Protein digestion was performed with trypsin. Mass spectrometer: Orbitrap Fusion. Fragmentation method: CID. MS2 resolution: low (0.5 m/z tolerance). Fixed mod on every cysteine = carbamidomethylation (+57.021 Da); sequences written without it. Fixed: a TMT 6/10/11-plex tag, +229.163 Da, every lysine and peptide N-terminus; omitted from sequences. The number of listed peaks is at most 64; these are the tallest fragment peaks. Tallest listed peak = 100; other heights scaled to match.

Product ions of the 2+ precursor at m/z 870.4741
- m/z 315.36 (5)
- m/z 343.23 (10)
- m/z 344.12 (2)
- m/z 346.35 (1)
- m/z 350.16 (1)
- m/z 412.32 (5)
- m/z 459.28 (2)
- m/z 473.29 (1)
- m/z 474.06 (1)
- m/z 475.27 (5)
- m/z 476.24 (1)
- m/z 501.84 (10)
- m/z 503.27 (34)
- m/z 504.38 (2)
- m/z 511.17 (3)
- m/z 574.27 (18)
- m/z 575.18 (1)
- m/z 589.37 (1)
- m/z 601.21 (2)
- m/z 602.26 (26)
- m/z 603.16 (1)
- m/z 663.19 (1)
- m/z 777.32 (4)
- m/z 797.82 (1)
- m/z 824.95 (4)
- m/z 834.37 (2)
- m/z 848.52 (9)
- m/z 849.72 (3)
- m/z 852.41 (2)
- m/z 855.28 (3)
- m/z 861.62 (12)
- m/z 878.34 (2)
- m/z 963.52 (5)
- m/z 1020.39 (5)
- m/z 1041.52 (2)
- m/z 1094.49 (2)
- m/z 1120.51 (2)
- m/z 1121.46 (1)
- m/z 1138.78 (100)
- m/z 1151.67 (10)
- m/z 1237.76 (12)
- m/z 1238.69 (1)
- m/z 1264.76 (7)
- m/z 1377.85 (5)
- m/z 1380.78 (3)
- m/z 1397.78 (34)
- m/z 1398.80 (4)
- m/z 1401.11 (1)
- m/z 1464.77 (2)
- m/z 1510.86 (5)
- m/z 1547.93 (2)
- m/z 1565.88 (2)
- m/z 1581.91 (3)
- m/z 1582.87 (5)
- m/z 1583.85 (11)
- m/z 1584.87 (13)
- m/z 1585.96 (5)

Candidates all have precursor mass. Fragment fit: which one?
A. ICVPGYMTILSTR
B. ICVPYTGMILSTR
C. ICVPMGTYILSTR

Answer: B (ICVPYTGMILSTR). The b and y ions that match come to 14 for A, 18 for B and 14 for C.

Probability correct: 99%
Marked peaks: a1 = 315.36, b1 = 343.23, y4-NH3 = 459.28, a2 = 475.27, b2 = 503.27, b2 13C = 504.38, a3 = 574.27, b3 = 602.26, b3 13C = 603.16, y7 = 777.32, precursor-H2O^2 = 861.62, b6 = 963.52, b7 = 1020.39, y9 = 1041.52, y10-H2O = 1120.51, y10-H2O 13C = 1121.46, y10 = 1138.78, b8 = 1151.67, y11 = 1237.76, y11 13C = 1238.69, b9 = 1264.76, b10 = 1377.85, y12-NH3 = 1380.78, y12 = 1397.78, y12 13C = 1398.80, b12 = 1565.88